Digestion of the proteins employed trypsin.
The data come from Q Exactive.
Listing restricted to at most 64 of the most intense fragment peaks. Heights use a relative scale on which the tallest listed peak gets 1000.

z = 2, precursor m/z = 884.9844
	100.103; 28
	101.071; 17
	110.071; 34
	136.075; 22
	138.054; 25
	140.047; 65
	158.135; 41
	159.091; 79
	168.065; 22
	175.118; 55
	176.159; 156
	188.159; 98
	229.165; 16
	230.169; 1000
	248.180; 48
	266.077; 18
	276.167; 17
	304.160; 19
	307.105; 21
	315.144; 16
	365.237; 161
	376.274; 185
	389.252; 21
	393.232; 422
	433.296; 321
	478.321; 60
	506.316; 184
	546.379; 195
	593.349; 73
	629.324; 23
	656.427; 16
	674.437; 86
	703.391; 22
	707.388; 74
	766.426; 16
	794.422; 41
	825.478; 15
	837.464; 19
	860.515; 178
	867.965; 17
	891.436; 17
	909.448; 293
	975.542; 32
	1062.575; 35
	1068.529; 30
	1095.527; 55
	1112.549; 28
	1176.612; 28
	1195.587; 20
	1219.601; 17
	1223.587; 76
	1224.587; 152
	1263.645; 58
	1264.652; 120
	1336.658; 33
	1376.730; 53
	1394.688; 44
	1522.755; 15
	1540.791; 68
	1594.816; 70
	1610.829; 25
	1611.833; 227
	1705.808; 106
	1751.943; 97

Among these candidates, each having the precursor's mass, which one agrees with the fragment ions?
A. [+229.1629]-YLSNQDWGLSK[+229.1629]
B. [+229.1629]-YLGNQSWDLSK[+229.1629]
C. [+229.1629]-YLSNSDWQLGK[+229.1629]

C, sequence [+229.1629]-YLSNSDWQLGK[+229.1629].

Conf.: firm, 99%
What each peak is:
  101.071 Q immonium
  136.075 Y immonium
  159.091 W immonium
  230.169 cleaved tag
  315.144 int(WQ)
  365.237 a1+
  376.274 y1+
  393.232 b1+
  433.296 y2+
  478.321 a2+
  506.316 b2+
  546.379 y3+
  593.349 b3+
  656.427 y4-H2O+
  674.437 y4+
  707.388 b4+
  766.426 a5+
  794.422 b5+
  860.515 y5+
  891.436 b6-H2O+
  909.448 b6+
  975.542 y6+
  1062.575 y7+
  1095.527 b7+
  1176.612 y8+
  1195.587 a8+
  1223.587 b8+
  1263.645 y9+
  1336.658 b9+
  1376.730 y10+